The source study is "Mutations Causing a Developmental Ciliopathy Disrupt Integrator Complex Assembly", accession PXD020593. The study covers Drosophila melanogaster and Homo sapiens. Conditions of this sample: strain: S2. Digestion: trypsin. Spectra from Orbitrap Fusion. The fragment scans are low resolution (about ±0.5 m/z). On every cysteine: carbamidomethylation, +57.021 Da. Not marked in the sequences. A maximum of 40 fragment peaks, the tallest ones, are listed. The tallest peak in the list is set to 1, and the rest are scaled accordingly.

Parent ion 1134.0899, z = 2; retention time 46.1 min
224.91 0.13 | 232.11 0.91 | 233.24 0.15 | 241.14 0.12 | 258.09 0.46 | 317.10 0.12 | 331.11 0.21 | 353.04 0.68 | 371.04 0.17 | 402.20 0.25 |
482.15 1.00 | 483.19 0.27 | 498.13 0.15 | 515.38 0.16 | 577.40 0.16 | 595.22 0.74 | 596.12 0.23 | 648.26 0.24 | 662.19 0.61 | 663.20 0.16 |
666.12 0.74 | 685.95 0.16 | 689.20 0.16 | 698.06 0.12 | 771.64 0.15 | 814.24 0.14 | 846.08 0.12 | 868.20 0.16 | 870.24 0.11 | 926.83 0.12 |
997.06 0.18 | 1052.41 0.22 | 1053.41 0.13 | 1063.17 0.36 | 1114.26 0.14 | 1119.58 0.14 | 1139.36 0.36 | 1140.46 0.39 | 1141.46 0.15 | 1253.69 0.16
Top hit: [-17.0265]-QIQELASDFLSNYIFLAVGR
Chance of being right: 99%
Modified residues: cyclisation to pyroglutamate on the N-terminus
Formula: C105H159N25O31
Monoisotopic mass: 2266.1634 Da
Mass error: +0.8 ppm
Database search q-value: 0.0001
Measured neutral mass: 2266.165 Da
Order not shown by the fragments: Q1-I2, S7-D8, F9-L10, N12-I14, G19-R20
Ions assigned:
224.91 0.13 "b2" | 232.11 0.91 "y2" | 233.24 0.15 "unassigned" | 241.14 0.12 "unassigned" | 258.09 0.46 "unassigned" | 317.10 0.12 "unassigned" | 331.11 0.21 "y3" | 353.04 0.68 "b3" | 371.04 0.17 "unassigned" | 402.20 0.25 "y4" |
482.15 1.00 "b4" | 483.19 0.27 "b4 M+1" | 498.13 0.15 "y5-NH3" | 515.38 0.16 "y5" | 577.40 0.16 "unassigned" | 595.22 0.74 "b5" | 596.12 0.23 "b5 M+1" | 648.26 0.24 "b6-H2O" | 662.19 0.61 "y6" | 663.20 0.16 "y6 M+1" |
666.12 0.74 "b6" | 685.95 0.16 "unassigned" | 689.20 0.16 "unassigned" | 698.06 0.12 "unassigned" | 771.64 0.15 "unassigned" | 814.24 0.14 "unassigned" | 846.08 0.12 "unassigned" | 868.20 0.16 "b8" | 870.24 0.11 "unassigned" | 926.83 0.12 "unassigned" |
997.06 0.18 "unassigned" | 1052.41 0.22 "y9" | 1053.41 0.13 "y9 M+1" | 1063.17 0.36 "unassigned" | 1114.26 0.14 "unassigned" | 1119.58 0.14 "unassigned" | 1139.36 0.36 "y10" | 1140.46 0.39 "unassigned" | 1141.46 0.15 "unassigned" | 1253.69 0.16 "unassigned"